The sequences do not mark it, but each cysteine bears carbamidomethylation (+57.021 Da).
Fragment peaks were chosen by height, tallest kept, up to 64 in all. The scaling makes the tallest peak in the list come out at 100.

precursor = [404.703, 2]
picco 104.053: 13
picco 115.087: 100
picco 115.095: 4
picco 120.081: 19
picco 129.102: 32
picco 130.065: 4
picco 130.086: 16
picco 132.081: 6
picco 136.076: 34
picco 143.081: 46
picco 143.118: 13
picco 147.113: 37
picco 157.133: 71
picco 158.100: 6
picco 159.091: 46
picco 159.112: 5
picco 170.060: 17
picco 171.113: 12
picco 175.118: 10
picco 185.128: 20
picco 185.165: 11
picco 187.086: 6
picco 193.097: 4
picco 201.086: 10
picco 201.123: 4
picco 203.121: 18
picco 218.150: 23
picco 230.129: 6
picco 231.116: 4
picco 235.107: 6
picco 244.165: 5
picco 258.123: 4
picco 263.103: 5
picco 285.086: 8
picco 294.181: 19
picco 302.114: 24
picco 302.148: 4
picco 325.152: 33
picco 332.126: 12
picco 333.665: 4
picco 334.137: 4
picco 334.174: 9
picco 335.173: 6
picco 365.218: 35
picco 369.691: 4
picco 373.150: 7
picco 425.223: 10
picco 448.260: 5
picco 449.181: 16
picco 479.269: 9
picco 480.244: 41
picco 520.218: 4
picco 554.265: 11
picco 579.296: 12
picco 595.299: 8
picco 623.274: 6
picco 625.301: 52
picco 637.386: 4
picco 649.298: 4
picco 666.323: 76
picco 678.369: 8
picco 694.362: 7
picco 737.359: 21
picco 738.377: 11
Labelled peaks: 147.113 y1, 218.150 y2, 365.218 y3, 480.244 y4, 666.323 y5, 333.665 y5 2+, 737.359 y6, 143.081 b2, 129.102 y1-H2O, 130.086 y1-NH3, 201.123 y2-NH3, 649.298 y5-NH3, 325.152 y5-NH3 2+, 115.087 a2, 230.129 int AW-CO, 235.107 int DF-CO, 258.123 int AW, 263.103 int DF, 302.114 int WD, 334.137 int DFA, 373.150 int AWD, 449.181 int WDF, 520.218 int AWDF, 120.081 imm. F, 159.091 imm. W
Candidate sequences:
#1 AAWDFAK [confident]
Theoretical neutral mass: 807.3915 Da
Intensity explained: 56%
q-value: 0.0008
Taxon: Marchantia polymorpha
Measured neutral mass: 807.391 Da

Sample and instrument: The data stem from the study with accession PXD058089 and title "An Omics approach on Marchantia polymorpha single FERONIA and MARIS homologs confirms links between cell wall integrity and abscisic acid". The sample analysed here came from Marchantia polymorpha. Experimental condition: run type: fraction series; material: thallus with rhizoids; pooled conditions: Tak-1, Tak-2, Mpfer-1, Mpmri-1; extract: strong cation exchange fractionation; fraction: SCX fraction 8. Cleaved with trypsin. The instrument was Q Exactive Plus, and the fragmentation method was HCD.